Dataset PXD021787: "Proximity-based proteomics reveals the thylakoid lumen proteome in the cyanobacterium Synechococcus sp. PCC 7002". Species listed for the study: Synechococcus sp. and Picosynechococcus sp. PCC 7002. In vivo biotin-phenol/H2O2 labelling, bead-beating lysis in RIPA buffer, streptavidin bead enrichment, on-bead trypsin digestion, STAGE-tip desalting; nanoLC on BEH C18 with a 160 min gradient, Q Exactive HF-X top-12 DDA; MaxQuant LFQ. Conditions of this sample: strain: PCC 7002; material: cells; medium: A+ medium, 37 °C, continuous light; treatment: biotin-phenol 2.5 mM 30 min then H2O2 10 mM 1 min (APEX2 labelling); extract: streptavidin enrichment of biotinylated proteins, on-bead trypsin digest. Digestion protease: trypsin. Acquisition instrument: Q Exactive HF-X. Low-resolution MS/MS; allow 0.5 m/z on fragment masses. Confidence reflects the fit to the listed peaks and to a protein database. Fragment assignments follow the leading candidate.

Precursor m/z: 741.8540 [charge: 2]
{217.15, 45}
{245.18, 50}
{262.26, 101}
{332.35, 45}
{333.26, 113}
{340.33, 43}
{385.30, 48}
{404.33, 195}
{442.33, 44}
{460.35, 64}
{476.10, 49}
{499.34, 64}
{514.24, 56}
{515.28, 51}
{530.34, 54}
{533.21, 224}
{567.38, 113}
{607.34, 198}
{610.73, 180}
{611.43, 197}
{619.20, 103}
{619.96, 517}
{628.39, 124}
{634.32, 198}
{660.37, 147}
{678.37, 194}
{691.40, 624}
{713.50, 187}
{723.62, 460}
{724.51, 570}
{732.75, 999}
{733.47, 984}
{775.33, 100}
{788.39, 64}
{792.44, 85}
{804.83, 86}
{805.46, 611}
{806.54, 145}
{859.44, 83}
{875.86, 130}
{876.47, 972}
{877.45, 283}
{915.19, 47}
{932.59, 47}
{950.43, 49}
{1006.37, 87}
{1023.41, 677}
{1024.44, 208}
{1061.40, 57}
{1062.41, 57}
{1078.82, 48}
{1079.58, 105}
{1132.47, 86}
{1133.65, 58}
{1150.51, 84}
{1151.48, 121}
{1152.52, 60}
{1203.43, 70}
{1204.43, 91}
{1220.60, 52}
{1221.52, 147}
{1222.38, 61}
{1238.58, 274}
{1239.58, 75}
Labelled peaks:
* 262.26 = y2
* 333.26 = y3
* 404.33 = y4
* 533.21 = y5
* 634.32 = y6
* 691.40 = y7
* 805.46 = y8
* 876.47 = y9
* 1023.41 = y10
* 1151.48 = y11
* 1238.58 = y12
* 619.96 = y12²⁺
* 332.35 = b3
* 460.35 = b4
* 607.34 = b5
* 678.37 = b6
* 792.44 = b7
* 950.43 = b9
* 1079.58 = b10
* 1150.51 = b11
* 1221.52 = b12
* 788.39 = y8-NH3
* 859.44 = y9-NH3
* 567.38 = y11-H2O²⁺
* 1220.60 = y12-H2O
* 442.33 = b4-H2O
* 660.37 = b6-H2O
* 775.33 = b7-NH3
* 932.59 = b9-H2O
* 1061.40 = b10-H2O
* 1132.47 = b11-H2O
* 217.15 = a2
* 732.75 = p-H2O²⁺
* 806.54 = y8 M+1
* 877.45 = y9 M+1
* 1024.44 = y10 M+1
* 1152.52 = y11 M+1
* 1222.38 = b12 M+1
* 1239.58 = y12 M+1
Best match: MLSQFANGTEAASR
Match probability: 99%
PTMs: none
Monoisotopic mass: 1481.6933 Da
Share of listed intensity explained: 68%
Backbone bonds with an ion: 11 of 13
Protein match: Phycobilisome 8.9 kDa linker polypeptide, phycocyanin-associated, rod (cpcD, P31966)
Position in protein: 1-14
Neutral mass: 1481.693 Da
Residues the ladder does not order: M1-L2, S13-R14